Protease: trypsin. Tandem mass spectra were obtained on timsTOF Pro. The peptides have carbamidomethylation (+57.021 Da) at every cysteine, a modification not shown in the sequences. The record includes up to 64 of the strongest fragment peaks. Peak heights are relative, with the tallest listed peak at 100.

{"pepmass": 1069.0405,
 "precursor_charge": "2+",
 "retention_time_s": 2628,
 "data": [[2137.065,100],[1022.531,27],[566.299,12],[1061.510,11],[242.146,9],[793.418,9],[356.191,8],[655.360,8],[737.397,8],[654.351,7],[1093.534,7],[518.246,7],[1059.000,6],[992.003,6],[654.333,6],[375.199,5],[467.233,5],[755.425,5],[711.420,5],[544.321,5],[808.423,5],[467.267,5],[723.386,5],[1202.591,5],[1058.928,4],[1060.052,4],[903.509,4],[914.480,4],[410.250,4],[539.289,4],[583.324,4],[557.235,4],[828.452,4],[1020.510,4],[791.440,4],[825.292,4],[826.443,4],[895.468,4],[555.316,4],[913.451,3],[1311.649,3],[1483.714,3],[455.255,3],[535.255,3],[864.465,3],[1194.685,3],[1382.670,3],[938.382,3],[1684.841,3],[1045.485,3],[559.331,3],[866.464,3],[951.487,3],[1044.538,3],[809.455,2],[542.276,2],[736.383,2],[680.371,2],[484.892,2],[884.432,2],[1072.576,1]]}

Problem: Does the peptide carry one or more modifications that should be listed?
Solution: No, none to report.

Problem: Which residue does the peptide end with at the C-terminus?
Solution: Arginine, R.

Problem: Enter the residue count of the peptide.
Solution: It has 23 residues.

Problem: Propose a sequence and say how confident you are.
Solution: VGGQLGAATASMAASAAYALEAR
ID confidence: very high, 99%

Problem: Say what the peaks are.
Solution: 356.191 (internal GGQL) | 375.199 (y3) | 455.255 (b5) | 559.331 (y5) | 566.299 (b7-NH3) | 583.324 (b7) | 654.351 (b8) | 737.397 (b9-H2O) | 793.418 (y7) | 808.423 (b10-H2O) | 826.443 (b10) | 864.465 (y8) | 895.468 (b11-H2O) | 951.487 (y9) | 1022.531 (y10) | 1060.052 (p-H2O^2) | 1311.649 (y13) | 1382.670 (y14) | 1483.714 (y15) | 2137.065 (p)

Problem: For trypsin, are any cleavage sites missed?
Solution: No missed sites.